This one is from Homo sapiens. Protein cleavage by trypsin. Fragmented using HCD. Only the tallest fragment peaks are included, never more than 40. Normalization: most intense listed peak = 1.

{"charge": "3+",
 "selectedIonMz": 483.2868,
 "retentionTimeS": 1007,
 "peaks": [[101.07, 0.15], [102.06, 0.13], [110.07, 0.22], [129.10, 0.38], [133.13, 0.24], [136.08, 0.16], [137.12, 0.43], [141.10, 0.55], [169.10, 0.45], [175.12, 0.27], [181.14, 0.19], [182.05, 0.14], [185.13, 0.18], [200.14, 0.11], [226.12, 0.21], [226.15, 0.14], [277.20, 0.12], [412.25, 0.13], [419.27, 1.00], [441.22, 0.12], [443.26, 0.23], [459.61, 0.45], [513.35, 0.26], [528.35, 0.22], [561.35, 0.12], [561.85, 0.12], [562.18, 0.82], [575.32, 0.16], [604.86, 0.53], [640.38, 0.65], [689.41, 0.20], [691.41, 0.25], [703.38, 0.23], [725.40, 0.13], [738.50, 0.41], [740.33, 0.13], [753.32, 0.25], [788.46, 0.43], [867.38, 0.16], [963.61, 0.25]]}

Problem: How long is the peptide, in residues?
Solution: Length: 14 residues.

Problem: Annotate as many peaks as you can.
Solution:
m/z 101.07: Q immonium
m/z 141.10: a2
m/z 169.10: b2
m/z 175.12: y1
m/z 200.14: y3-NH3 2+
m/z 459.61: y13 3+
m/z 513.35: y4
m/z 561.35: y10 2+
m/z 561.85: y10 2+ 13C
m/z 604.86: y11 2+
m/z 640.38: y12 2+
m/z 738.50: y6
m/z 963.61: y8

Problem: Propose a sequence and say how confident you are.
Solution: APASSAPQPKPLKR
Match confidence: very high, 99%